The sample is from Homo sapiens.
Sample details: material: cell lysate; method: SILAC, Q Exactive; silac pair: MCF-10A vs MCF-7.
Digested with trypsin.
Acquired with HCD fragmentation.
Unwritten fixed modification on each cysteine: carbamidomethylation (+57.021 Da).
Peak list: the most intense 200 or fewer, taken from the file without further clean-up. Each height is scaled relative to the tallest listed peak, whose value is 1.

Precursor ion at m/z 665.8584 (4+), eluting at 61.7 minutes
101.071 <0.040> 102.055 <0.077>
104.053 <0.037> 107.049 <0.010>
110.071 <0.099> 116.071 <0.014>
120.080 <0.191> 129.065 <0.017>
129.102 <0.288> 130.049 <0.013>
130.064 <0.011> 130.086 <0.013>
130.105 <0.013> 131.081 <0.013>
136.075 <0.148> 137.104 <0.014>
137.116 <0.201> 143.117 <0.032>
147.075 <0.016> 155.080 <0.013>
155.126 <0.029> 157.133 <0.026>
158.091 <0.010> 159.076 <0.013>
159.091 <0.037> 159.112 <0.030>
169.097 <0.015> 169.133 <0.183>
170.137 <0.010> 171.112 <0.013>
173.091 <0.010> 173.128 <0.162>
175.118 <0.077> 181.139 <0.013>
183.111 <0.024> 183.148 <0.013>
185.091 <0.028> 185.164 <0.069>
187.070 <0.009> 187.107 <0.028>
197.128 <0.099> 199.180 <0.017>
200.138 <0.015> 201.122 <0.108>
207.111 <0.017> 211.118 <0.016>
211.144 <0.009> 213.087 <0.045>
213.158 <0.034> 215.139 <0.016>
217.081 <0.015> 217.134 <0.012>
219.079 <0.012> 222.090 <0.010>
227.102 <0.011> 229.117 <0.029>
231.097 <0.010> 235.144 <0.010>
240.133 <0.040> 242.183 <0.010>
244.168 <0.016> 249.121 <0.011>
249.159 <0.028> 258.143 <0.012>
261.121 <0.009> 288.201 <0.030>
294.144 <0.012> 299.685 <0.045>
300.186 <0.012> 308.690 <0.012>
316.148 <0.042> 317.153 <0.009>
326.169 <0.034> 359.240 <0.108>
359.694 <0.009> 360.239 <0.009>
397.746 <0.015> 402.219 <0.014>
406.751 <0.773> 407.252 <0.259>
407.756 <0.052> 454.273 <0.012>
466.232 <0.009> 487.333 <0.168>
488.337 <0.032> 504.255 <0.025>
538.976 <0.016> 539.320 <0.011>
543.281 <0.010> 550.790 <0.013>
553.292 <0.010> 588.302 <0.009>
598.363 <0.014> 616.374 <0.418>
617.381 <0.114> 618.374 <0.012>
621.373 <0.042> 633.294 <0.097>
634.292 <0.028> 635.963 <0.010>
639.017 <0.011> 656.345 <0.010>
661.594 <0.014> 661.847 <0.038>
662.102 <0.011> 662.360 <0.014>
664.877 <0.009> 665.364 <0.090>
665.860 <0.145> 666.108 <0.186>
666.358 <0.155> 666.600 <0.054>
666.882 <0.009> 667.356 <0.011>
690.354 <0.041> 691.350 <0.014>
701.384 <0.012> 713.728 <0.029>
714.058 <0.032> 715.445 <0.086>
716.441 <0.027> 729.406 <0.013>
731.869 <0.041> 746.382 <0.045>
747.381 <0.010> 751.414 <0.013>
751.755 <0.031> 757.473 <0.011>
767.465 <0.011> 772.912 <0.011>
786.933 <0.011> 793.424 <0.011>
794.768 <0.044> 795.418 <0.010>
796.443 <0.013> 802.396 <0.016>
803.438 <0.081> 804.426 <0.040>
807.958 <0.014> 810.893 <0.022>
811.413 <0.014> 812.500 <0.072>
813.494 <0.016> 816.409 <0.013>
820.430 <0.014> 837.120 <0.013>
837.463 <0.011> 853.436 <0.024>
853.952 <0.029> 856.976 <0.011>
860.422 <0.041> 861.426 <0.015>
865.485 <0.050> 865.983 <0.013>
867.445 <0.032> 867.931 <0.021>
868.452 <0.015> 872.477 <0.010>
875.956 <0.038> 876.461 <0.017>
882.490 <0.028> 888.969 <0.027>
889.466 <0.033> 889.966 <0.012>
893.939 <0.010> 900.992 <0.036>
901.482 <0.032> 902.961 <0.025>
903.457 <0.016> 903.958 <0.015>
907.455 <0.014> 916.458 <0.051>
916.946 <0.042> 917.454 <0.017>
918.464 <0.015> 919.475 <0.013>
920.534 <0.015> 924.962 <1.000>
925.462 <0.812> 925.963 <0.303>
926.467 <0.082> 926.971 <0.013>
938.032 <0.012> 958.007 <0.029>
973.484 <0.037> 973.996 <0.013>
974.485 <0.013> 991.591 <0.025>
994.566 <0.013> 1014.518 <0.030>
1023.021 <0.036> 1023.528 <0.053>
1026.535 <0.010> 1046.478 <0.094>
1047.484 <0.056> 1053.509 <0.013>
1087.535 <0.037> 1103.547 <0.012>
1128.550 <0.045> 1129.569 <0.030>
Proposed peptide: ARFEELNADLFRGTLDPVEKALR, secure
Explained intensity: 68%; From protein: Heat shock cognate 71 kDa protein (HSPA8, P11142); Protein positions: 300-322; Organism: Homo sapiens; Measured neutral mass: 2659.404 Da; Residues the ladder does not order: A1-E4, F11-R12, G13-T14
Fragment annotation: 924.96 is b16++, 925.46 is b16++ isotope, 406.75 is y7++, 616.37 is y5, 925.96 is b16++ 2nd isotope, 407.25 is y7++ isotope, 120.08 is Imm-F, 666.11 is parent++++ isotope, 169.13 is int(PV-CO), 487.33 is y4, 666.36 is parent++++ 2nd isotope, 665.86 is parent++++, 617.38 is y5 isotope, 359.24 is y3, 201.12 is int(DL-CO), 197.13 is int(PV), 633.29 is b5, 1046.48 is b9, 715.45 is y6, 926.47 is b16++ 3rd isotope, 175.12 is y1, 102.06 is Imm-E, 812.50 is y7, 1047.48 is b9 isotope, 1023.53 is b18++ isotope, 407.76 is y7++ 2nd isotope, 916.46 is b16-NH3++, 865.49 is y15++, 299.69 is y5-H2O++, 213.09 is int(DP), 746.38 is b6, 731.87 is b12++, 860.42 is b7, 240.13 is int(EK-H2O), 661.85 is parent-NH3++++ isotope, 973.48 is b17++, 1087.54 is b19++, 1023.02 is b18++, 900.99 is y16++, 326.17 is int(LDP), 867.45 is b15++, 488.34 is y4 isotope, 1014.52 is b18-NH3++, 288.20 is y2, 229.12 is int(DL), 958.01 is y17++, 634.29 is b5 isotope, 185.09 is int(DP-CO), 504.26 is b4, 810.89 is b14++, 538.98 is y14+++, 802.40 is b14-NH3++, 215.14 is int(TL), 211.12 is b2-NH3, 244.17 is y4++, 861.43 is b7 isotope, 200.14 is int(KA), 397.75 is y7-H2O++, 661.59 is parent-NH3++++, 807.96 is y14++, 598.36 is y5-H2O, 131.08 is int(GT-CO), 865.98 is y15++ isotope, 751.41 is y13++, 159.08 is int(GT), 300.19 is y5-H2O++ isotope, 258.14 is int(EK), 308.69 is y5++, 856.98 is y15-NH3++, 639.02 is y17+++, 662.10 is parent-NH3++++ 2nd isotope, 158.09 is y1-NH3, 747.38 is b6 isotope, 170.14 is int(PV-CO) isotope, 466.23 is b8++, 187.07 is int(AD)